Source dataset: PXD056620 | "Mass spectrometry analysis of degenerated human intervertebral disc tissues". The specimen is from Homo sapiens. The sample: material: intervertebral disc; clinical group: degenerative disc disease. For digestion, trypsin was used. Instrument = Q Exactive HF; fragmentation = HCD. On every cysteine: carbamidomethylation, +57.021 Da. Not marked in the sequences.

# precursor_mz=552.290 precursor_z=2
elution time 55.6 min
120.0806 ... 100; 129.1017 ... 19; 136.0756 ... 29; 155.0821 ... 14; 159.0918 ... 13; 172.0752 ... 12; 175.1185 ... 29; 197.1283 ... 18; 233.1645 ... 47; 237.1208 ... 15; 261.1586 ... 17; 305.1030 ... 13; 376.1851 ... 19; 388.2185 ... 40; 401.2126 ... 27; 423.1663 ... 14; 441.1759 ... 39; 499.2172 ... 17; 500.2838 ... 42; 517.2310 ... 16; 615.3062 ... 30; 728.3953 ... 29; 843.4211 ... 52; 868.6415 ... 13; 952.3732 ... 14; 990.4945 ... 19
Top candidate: LFN[Deamidated]LDVPER
Confidence: confident
PTMs: deamidation on N3
Theoretical neutral mass: 1102.5659 Da
Matched intensity: 62%
Organism: Homo sapiens
Assignments:
- 175.1185: y1
- 401.2126: y3
- 500.2838: y4
- 615.3062: y5
- 728.3953: y6
- 843.4211: y7
- 990.4945: y8
- 261.1586: b2
- 376.1851: b3
- 233.1645: a2
- 197.1283: internal-VP
- 120.0806: imm. F